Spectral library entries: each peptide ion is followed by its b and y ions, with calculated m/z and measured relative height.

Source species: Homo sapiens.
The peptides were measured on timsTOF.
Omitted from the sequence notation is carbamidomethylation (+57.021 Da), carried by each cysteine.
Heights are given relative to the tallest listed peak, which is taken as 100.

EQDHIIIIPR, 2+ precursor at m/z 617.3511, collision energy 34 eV
258.108 21 b2
272.172 13 y2
385.256 36 y3
498.340 35 y4
510.194 20 b4
611.424 100 y5
623.278 10 b5
724.508 42 y6
736.362 13 b6
849.446 9 b7
861.567 9 y7
962.531 12 b8
976.594 25 y8

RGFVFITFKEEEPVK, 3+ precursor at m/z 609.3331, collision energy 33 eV
411.237 90 b7++
460.267 53 b4
472.277 22 y4
601.319 73 y5
607.335 100 b5
610.332 87 y10++
720.419 86 b6
733.401 78 y12++
742.383 51 b12++
821.467 34 b7
840.443 38 b14++
858.457 57 y7
1005.525 49 y8
1106.573 50 y9

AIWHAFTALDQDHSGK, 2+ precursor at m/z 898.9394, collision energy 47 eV
291.166 70 y3
428.225 52 y4
508.267 71 b4
543.252 37 y5
579.304 42 b5
671.311 50 y6
726.372 60 b6
786.338 49 y7
827.420 28 b7
899.422 100 y8
970.459 72 y9
1011.541 43 b9
1071.506 40 y10
1126.568 42 b10
1218.575 87 y11
1289.612 46 y12

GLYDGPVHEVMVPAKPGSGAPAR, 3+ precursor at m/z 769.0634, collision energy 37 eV
356.690 57 y8++
420.738 74 y9++
449.203 83 b4
471.267 44 y5
504.783 58 y11++
554.317 14 y12++
558.299 55 y6
599.782 66 b11++
615.321 46 y7
669.372 35 y14++
697.842 80 b13++
712.374 100 y8
733.893 80 y15++
802.422 53 y16++
840.469 88 y9
851.956 60 y17++
900.483 68 y18++
911.506 14 y10
928.994 89 y19++
946.472 33 b19++
986.507 51 y20++
1008.559 24 y11
1066.036 89 b22++
1067.516 39 b10
1068.039 48 y21++
1198.556 33 b11
1297.625 40 b12

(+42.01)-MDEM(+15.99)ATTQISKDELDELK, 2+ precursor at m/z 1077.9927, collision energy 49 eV
260.197 84 y2
289.085 100 b2
418.128 75 b3
565.163 59 b4
636.200 33 b5
737.248 58 b6
746.393 65 y6
838.296 100 b7
1076.547 69 y9
1079.438 11 b9

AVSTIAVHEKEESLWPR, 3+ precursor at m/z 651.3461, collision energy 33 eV
272.172 68 y2
454.745 63 b9++
655.828 52 y10++
658.367 71 y5
740.881 58 y12++
797.423 41 y13++
891.463 100 y15++
916.452 48 y7
1044.547 48 y8
1310.649 18 y10

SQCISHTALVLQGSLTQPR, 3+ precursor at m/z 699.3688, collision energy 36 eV
272.172 44 y2
376.129 58 b3
400.230 6 y3
407.679 100 b7++
443.741 56 y8++
499.740 70 b9++
500.283 28 y9++
501.278 21 y4
549.274 53 b10++
614.362 35 y5
641.878 5 y12++
701.394 96 y6
713.304 16 b6
758.416 24 y7
814.351 29 b7
885.388 44 b8
886.474 52 y8
941.004 44 y17++
998.472 39 b9
999.558 25 y9
1210.625 25 b11

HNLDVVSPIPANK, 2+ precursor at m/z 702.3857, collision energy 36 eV
252.109 58 b2
332.193 37 y3
365.193 38 b3
429.246 100 y4
480.220 47 b4
579.289 77 b5
639.382 34 y6
678.357 64 b6
726.414 69 y7
765.389 70 b7
825.483 29 y8
862.442 41 b8
924.551 33 y9
975.526 51 b9
1039.578 36 y10
1152.662 67 y11
1266.705 20 y12

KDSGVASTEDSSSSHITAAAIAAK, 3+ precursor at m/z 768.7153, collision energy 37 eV
473.308 63 y5
544.345 79 y6
615.382 65 y7
645.320 48 b7
746.368 28 b8
794.858 46 b16++
845.382 79 b17++
873.929 100 y18++
909.447 60 y19++
951.937 78 b20++
966.573 75 y10
987.492 51 y21++
1008.479 86 b21++
1043.998 62 b22++
1053.605 18 y11
1088.522 81 y23++